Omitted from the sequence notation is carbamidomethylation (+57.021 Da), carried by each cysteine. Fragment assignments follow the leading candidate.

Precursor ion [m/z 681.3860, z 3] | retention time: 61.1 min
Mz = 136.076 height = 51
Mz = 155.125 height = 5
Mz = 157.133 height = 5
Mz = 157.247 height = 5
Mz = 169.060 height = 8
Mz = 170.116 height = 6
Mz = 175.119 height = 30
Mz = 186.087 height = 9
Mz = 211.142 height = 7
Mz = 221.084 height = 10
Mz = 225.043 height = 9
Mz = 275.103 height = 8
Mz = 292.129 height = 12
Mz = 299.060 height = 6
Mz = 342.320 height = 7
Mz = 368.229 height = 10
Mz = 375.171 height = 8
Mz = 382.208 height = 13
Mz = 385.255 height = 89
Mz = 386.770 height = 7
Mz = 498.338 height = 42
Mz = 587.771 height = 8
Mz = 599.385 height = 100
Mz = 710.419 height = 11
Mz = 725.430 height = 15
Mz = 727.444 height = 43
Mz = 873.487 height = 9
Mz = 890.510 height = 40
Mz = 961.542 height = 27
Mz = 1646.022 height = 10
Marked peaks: 175.12: y1 +R; 385.26: y3 +PL; 498.34: y4 +L; 599.39: y5 +T; 727.44: y6 +Q; 890.51: y7 +Y; 961.54: y8 +A; 186.09: b2 +GQ; 368.23: y3-NH3; 710.42: y6-NH3; 873.49: y7-NH3; 169.06: b2-NH3; 211.14: int. LP; 292.13: int. YQ; 136.08: immonium Y
First choice: GQGAILALAGDLAYQTLPLR isolated at M+1
Estimated probability: 90%
Elemental formula: C92H153N25O27
Protein: Lck-interacting transmembrane adapter 1 (LIME1, Q9H400)
Protein's organism: Homo sapiens
Order not fixed by the main ion series: G1-Q2, G3-L12, P18-L19

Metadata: Sample organism: Homo sapiens. Proteins were cut into peptides with trypsin. The spectra were recorded with HCD fragmentation.